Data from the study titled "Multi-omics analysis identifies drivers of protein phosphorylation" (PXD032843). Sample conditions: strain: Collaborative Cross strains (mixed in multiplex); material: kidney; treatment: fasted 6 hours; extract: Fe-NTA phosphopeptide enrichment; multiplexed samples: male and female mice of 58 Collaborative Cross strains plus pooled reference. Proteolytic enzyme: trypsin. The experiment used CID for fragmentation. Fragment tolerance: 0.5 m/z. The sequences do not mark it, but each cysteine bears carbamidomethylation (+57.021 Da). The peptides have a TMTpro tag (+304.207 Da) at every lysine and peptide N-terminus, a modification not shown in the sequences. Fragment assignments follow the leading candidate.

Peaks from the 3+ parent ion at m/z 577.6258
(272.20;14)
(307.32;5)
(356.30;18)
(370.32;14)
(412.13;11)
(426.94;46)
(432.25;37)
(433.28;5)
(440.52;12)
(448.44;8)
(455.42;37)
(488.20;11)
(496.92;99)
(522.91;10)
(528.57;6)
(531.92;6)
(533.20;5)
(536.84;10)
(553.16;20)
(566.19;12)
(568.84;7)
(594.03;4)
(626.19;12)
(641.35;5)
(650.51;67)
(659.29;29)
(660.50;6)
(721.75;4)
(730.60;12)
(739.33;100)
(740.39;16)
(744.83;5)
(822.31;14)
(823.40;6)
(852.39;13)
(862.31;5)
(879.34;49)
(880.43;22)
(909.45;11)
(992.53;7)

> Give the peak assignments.
y2+ (272.20) | b4++ (370.32) | y6++ (412.13) | b5++ (426.94) | y3+ (432.25) | y3+ M+1 (433.28) | y7++ (440.52) | b6++ (455.42) | y8++ (496.92) | b7++ (536.84) | y9++ (553.16) | b8++ (594.03) | b3+ (626.19) | b9++ (650.51) | y5+ (659.29) | b10++ (730.60) | b4+ (739.33) | b4+ M+1 (740.39) | y6+ (822.31) | y6+ M+1 (823.40) | b5+ (852.39) | y7-NH3+ (862.31) | y7+ (879.34) | y7+ M+1 (880.43) | b6+ (909.45) | y8+ (992.53)

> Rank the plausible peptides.
S[Phospho]PGILGYNICPR
Match confidence: very strong, 99%
Alternative assignments: none

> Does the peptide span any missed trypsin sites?
No missed cleavages.

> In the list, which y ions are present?
y2, y3, y5, y6, y7, y8 and y9.

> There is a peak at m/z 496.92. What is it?
The identity of the m/z 496.92 peak is y8++: the last 8 residues (LGYNICPR), charge 2+.

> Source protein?
Isoform 2 of Synaptopodin (Synpo, Q8CC35-2), residues 869 to 880 (not unique: other genes encoding it, 2).